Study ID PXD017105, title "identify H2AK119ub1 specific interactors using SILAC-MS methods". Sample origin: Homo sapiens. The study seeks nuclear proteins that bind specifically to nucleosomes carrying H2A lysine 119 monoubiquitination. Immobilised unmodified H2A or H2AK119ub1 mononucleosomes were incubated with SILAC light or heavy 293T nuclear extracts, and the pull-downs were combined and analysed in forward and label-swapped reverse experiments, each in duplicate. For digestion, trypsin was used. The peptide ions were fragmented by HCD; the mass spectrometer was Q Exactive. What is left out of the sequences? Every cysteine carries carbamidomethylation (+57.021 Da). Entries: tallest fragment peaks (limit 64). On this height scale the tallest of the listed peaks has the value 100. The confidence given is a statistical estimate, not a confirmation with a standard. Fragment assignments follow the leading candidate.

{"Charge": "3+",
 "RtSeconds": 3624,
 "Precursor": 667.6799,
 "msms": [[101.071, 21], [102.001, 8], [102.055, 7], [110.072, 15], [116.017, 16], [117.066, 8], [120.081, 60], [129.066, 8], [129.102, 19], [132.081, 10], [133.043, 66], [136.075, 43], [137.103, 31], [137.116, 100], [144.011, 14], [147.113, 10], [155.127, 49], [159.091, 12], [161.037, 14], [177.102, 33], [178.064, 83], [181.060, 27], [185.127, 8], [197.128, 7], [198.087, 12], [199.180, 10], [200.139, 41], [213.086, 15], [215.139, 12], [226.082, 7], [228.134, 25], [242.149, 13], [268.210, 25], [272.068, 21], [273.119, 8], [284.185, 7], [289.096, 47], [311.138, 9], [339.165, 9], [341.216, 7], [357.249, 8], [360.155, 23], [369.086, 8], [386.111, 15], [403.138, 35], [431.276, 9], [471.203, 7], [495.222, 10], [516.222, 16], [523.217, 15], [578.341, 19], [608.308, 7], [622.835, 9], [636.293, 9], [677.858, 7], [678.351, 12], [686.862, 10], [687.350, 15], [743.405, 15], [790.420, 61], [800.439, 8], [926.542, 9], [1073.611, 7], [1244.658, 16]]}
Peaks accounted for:
imm(Q)	101.071
imm(F)	120.081
a1	133.043
imm(Y)	136.075
y1-H2O	137.116
y1	155.127
internal NI-CO	200.139
internal PD	213.086
internal NI	228.134
internal LQ	242.149
y2	268.210
b2-NH3	272.068
internal FK(+8.01)	284.185
b2	289.096
internal FY	311.138
internal NIL	341.216
internal PDF	360.155
b3-NH3	386.111
b3	403.138
y3	431.276
b4	516.222
internal PDFY	523.217
y4	578.341
y10^2+	622.835
y11-H2O^2+	677.858
y11-NH3^2+	678.351
y11^2+	686.862
y12^2+	743.405
y6	790.420
y10	1244.658
Likeliest peptide: CQNILQGNFK(+8.01)PDFYLK(+8.01) [99%]
PTMs: a heavy SILAC label on K10 and a heavy SILAC label on K16
Theoretical neutral mass: 2000.0161 Da
Share of listed intensity explained: 63%
Neutral mass: 2000.018 Da